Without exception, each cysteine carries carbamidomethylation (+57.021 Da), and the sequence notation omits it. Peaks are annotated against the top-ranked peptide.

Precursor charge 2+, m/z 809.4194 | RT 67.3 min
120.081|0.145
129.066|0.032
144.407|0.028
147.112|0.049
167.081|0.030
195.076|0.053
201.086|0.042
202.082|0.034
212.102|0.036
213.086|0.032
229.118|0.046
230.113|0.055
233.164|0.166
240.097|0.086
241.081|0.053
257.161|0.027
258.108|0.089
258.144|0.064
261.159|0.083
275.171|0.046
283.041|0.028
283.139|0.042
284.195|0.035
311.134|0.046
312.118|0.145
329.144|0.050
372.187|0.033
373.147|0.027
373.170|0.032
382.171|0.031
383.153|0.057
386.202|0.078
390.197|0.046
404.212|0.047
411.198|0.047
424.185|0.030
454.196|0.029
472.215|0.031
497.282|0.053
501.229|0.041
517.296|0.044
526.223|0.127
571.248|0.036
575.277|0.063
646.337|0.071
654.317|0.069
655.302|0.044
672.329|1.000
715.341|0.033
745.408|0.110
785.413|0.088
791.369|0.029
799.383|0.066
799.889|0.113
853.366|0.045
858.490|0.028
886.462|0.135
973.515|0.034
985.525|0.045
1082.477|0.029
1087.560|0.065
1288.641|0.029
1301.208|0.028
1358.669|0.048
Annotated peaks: {"y1": 147.112, "y3": 390.197, "y5": 575.277, "y6": 672.329, "y7": 785.413, "y8": 886.462, "y9": 985.525, "b2": 261.159, "y3-H2O": 372.187, "y3-NH3": 373.170, "y4-NH3": 501.229, "y6-H2O": 654.317, "y6-NH3": 655.302, "b7-NH3": 715.341, "a2": 233.164, "internal SN": 202.082, "internal PGQ": 283.139, "internal SNGN": 373.147, "internal PGQQ": 411.198, "internal PGQQD": 526.223, "immonium F": 120.081}
Best candidate: FLSNGNVTIPGQQDK, 85%; else FLSNGNVTIPGQDQK, 5%
The peaks leave doubt about the order of one residue pair.
Mods: none; Matched intensity: 52%; Bond coverage: 8 of 14; Protein: Myosin-9 (MYH9, A0A671YF00); Location: 306-320; Observed mass: 1616.824 Da
Probably co-isolated: QEAAENDIVELEQK, charge 2, m/z 808.39; its peaks: b2 258.108, y2 275.171, b3 329.144, y3 404.212, y4 517.296, y5 646.337, y6 745.408, y7 858.490, y8 973.515, y9 1087.560, y12 1358.669

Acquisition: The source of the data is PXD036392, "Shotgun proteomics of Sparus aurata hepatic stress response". Origin (species): Sparus aurata. Conditions of this sample: material: liver; trial: overcrowding; time: 54 days. Digested with trypsin. The mass spectrometer was Q Exactive.